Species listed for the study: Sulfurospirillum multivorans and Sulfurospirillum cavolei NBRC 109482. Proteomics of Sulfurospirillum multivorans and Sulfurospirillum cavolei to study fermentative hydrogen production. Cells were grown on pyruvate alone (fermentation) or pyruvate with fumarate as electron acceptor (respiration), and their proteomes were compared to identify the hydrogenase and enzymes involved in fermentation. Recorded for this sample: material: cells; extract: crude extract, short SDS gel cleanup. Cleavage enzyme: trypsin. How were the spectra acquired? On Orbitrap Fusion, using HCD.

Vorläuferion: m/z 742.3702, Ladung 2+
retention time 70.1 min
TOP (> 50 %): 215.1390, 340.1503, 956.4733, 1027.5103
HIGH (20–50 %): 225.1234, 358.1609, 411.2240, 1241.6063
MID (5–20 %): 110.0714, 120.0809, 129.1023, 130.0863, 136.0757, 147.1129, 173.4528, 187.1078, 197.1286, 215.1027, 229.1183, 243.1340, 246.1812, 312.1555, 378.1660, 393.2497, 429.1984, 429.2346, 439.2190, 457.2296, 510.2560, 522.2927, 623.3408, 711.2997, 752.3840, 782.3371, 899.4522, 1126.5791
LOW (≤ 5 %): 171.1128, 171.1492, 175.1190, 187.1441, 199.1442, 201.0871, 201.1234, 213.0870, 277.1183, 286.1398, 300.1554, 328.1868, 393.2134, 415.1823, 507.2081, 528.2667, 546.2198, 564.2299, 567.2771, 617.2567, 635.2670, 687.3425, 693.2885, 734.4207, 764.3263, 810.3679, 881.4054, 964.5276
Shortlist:
* ELDVAGFETEFVK: secure
Monoisotopic mass: 1482.7242 Da
Precursor error: +1.1 ppm
Backbone bonds with an ion: 11 of 12
Organism: Sulfurospirillum multivorans
Observed mass: 1482.726 Da
Stretches of unproven order: E1-L2
Fragment matches:
120.0809,immonium F
129.1023,y1-H2O
130.0863,y1-NH3
147.1129,y1
171.1128,int(VA)
187.1078,int(DV-CO)
201.1234,int(LD-CO)
215.1027,int(DV)
215.1390,a2
225.1234,b2-H2O
229.1183,int(LD)
243.1340,b2
246.1812,y2
277.1183,int(FE)
286.1398,int(DVA)
328.1868,int(LDV)
340.1503,b3-H2O
358.1609,b3
378.1660,int(FET)
393.2497,y3
429.2346,a4
439.2190,b4-H2O
457.2296,b4
507.2081,int(FETE)
510.2560,b5-H2O
522.2927,y4
528.2667,b5
567.2771,b6-H2O
623.3408,y5
752.3840,y6
899.4522,y7
956.4733,y8
1027.5103,y9
1126.5791,y10
1241.6063,y11